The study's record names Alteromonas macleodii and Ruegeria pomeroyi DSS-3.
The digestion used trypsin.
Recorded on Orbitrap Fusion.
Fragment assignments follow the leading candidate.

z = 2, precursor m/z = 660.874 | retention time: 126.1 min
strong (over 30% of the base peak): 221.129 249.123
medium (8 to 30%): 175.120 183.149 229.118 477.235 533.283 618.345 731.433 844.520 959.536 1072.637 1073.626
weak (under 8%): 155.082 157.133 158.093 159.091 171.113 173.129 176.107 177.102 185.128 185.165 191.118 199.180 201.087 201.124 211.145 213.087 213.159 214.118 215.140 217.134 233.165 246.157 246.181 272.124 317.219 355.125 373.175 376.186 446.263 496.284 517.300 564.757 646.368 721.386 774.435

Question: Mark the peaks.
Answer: 221.129: a2; 249.123: b2; 731.433: y7; 1072.637: y10; 959.536: y9; 618.345: y6; 477.235: b4; 844.520: y8; 229.118: internal LD; 201.124: internal LD-CO; 317.219: y3; 171.113: internal AV; 446.263: y4; 246.181: y2; 376.186: internal FLD; 517.300: y5; 373.175: internal TAEA; 201.087: internal AE; 272.124: internal AEA; 215.140: internal LT

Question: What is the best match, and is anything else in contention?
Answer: TFLDILTAEAVK (0.99)

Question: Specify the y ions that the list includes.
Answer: y2, y3, y4, y5, y6, y7, y8, y9 and y10.

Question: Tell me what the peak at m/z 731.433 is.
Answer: You are looking at y7 at m/z 731.433, which corresponds to the last 7 residues (LTAEAVK), charge 1+.